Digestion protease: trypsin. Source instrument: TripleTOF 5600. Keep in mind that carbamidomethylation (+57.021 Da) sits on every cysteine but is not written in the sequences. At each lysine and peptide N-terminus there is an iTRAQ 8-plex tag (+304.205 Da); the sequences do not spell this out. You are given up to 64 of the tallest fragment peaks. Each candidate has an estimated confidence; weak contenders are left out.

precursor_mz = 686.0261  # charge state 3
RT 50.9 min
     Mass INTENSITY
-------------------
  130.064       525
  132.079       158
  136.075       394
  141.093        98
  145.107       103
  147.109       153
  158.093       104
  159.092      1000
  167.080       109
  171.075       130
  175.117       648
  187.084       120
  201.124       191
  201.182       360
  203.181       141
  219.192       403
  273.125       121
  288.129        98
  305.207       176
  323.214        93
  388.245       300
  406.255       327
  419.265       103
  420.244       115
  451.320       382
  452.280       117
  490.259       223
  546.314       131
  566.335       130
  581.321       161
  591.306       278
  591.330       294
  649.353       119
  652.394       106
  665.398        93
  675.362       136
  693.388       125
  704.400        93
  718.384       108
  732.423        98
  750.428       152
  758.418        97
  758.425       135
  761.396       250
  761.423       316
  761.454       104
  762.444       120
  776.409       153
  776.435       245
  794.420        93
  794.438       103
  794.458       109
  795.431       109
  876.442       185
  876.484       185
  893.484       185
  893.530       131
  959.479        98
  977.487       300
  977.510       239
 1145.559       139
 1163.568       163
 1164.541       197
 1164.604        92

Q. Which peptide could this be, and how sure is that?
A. TWTTVWTDGLTSLDR
Estimated confidence: 0.99

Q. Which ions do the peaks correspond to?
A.
mz,ion
175.117,y1
490.259,y4
591.306,y5
704.400,y6
761.423,y7
876.442,y8
977.487,y9
1163.568,y10
406.255,b1
693.388,b3
794.438,b4
158.093,y1-NH3
273.125,y2-NH3
959.479,y9-H2O
1145.559,y10-H2O
776.435,b4-H2O
665.398,a3
159.092,imm W